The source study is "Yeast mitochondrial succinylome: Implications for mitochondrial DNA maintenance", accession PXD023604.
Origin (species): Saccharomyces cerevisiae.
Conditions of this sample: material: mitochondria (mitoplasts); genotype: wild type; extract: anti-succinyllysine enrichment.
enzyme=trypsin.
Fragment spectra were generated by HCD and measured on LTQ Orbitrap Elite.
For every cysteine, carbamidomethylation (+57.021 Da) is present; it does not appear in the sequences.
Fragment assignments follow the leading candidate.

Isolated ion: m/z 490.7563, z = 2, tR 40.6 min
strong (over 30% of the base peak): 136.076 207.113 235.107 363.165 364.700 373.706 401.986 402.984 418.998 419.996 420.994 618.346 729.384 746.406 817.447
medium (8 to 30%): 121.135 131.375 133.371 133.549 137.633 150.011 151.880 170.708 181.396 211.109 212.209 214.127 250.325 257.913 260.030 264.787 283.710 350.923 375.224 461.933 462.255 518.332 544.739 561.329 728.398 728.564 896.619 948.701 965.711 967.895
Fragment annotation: 136.076 [imm. Y], 207.113 [a2], 235.107 [b2], 363.165 [b3], 364.700 [y6-H2O++], 373.706 [y6++], 375.224 [y2], 462.255 [y3], 561.329 [y4], 618.346 [y5], 728.398 [y6-H2O], 729.384 [y6-NH3], 746.406 [y6], 817.447 [y7]
Peptide: YAQGVSKK[Succinyl]
ID confidence: moderate
Could also be: YAQGVSK[Succinyl]K [very low]
Positional isomers that this scan does not fully resolve.
Protein's organism: Saccharomyces cerevisiae
Precursor neutral mass: 979.498 Da